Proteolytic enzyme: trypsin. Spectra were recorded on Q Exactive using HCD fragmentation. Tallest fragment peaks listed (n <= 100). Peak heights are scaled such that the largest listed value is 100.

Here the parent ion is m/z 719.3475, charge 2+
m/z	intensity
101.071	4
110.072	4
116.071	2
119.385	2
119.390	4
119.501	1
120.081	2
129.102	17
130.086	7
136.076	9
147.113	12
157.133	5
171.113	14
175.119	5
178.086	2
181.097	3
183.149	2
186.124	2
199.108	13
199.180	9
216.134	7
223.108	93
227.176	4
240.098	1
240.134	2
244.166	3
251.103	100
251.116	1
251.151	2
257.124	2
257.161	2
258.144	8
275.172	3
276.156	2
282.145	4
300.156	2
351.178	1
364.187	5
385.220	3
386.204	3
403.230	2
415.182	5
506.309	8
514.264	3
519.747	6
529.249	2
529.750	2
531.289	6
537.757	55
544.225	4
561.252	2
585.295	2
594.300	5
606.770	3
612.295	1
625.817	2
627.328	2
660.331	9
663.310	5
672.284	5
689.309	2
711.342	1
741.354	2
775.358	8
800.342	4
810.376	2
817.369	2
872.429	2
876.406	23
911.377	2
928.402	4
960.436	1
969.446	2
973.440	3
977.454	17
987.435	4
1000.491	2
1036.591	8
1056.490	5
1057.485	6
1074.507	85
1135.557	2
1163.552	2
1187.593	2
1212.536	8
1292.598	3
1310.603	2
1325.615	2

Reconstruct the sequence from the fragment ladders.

The neutral mass calculated from the precursor m/z 719.3475 and charge 2+ is 1436.680 Da.

We read the y series from the C-terminus, starting from water plus a proton (19.018):
y1 147.113: +128.095 = K
y2 275.172: +128.059 = Q
y3 403.230: +128.058 = Q
y4 531.289: +128.059 = Q
y5 660.331: +129.042 = E
y6 775.358: +115.027 = D
y7 876.406: +101.048 = T
y8 977.454: +101.048 = T
y9 1074.507: +97.053 = P
y10 1187.593: +113.086 = L/I
Last y ion to MH+: 250.09 = a gap that could be S + Y

b fragments, read from the N-terminus, starting with one proton (1.007):
b2 251.103: +250.096 = a gap that could be S + Y
b3 364.187: +113.084 = L/I

Result: [gap 250.096]LPTTDEQQQK, incomplete where a mass is shown. Mass does not tell L from I, so L stands for either.

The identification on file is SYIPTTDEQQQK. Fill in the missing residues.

250.096 Da is SY, whose residues add up to 250.095.
Whole peptide: calculated 1436.678 Da, measured 1436.680.

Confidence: 99%
Fragment ions: 101.071 -> immonium Q, 129.102 -> y(1)-H2O, 130.086 -> y(1)-NH3, 136.076 -> immonium Y, 147.113 -> y(1), 171.113 -> internal PT-CO, 181.097 -> internal PT-H2O, 199.108 -> internal PT, 223.108 -> a(2), 251.103 -> b(2), 257.124 -> internal QQ, 257.161 -> y(2)-H2O, 258.144 -> y(2)-NH3, 275.172 -> y(2), 282.145 -> internal PTT-H2O, 300.156 -> internal PTT, 364.187 -> b(3), 385.220 -> y(3)-H2O, 386.204 -> y(3)-NH3, 403.230 -> y(3), 415.182 -> internal PTTD, 514.264 -> y(4)-NH3, 529.249 -> y(9)-NH3(2+), 529.750 -> y(9)-NH3(2+) M+1, 531.289 -> y(4), 537.757 -> y(9)(2+), 544.225 -> internal PTTDE, 585.295 -> y(10)-H2O(2+), 594.300 -> y(10)(2+), 660.331 -> y(5), 672.284 -> internal PTTDEQ, 775.358 -> y(6), 876.406 -> y(7), 960.436 -> y(8)-NH3, 977.454 -> y(8), 1056.490 -> y(9)-H2O, 1057.485 -> y(9)-NH3, 1074.507 -> y(9), 1187.593 -> y(10)